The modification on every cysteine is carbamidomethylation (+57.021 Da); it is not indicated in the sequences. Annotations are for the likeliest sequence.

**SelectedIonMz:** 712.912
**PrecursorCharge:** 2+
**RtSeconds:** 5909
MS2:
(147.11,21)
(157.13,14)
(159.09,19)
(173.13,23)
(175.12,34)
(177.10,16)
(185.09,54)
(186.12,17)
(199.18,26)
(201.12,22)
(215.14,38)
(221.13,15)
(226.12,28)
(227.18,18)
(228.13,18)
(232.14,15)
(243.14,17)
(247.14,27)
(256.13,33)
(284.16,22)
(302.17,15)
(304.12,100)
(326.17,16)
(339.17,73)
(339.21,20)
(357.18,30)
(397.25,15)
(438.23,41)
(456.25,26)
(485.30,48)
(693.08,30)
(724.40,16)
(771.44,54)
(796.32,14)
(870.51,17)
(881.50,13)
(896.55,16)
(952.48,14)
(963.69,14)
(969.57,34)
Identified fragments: {"y(1)+": 147.11, "immonium W": 159.09, "b(2)+": 185.09, "a(3)+": 228.13, "b(3)+": 256.13, "internal PVE": 326.17, "b(4)-H2O+": 339.17, "b(4)+": 357.18, "b(5)-H2O+": 438.23, "b(5)+": 456.25, "y(6)+": 771.44, "y(7)+": 870.51}
First choice: (ac)-AAATVVVPVEWIK
Reliability: confident
Also possible: nothing close
Chemical formula: C68H109N15O18 | Intensity explained: 37% | Cleavages seen: 7 of 12 | Source protein: THO complex subunit 2 (THOC2, F1N153) | Species: Bos taurus | Neutral mass: 1423.809 Da

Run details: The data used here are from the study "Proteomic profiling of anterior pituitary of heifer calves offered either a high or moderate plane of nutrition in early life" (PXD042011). Species sampled: Bos taurus. The study asks how an enhanced plane of nutrition in early life affects the anterior pituitary proteome of heifer calves. Calves were fed a high or moderate plane of nutrition from 3 to 21 weeks of age. Anterior pituitary tissue was then harvested for label-free proteomics. For digestion, trypsin was used. Measured on Q Exactive HF (HCD).